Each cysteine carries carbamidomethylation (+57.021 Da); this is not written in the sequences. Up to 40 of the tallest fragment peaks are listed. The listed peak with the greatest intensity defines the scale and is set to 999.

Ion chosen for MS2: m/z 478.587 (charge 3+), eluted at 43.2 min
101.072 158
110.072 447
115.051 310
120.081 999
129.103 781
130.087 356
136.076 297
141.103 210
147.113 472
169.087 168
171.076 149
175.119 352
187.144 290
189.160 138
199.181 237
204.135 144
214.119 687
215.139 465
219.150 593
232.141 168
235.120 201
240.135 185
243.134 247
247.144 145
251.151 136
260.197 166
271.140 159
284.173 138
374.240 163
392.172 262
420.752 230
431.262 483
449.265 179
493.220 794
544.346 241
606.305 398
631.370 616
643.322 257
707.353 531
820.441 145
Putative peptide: IEEK(gg)ITLTCGR
Probability correct: 0.99
Modified residues: a diglycine remnant of ubiquitin on K4; Formula: C59H104N18O21S; Theoretical neutral mass: 1432.7344 Da; Backbone bonds with an ion: 8 of 10; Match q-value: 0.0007; Taxon: Homo sapiens; Precursor neutral mass: 1432.739 Da
Matched peaks:
- 175.12: y1
- 215.14: a2
- 232.14: y2
- 243.13: b2
- 392.17: y3
- 493.22: y4
- 606.31: y5
- 707.35: y6
- 820.44: y7

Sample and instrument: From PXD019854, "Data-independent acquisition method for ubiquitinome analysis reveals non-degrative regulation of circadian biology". organism=Homo sapiens. Recorded for this sample: strain: U2OS; material: cells; treatment: MG132 (proteasome inhibitor); dose: 10 µM; time: 4 h; medium: DMEM with 10% fetal bovine serum; extract: diGly (K-ε-GG) antibody enrichment; fraction: pool P1. Peptides were produced with trypsin as the protease. These are HCD spectra acquired on Q Exactive.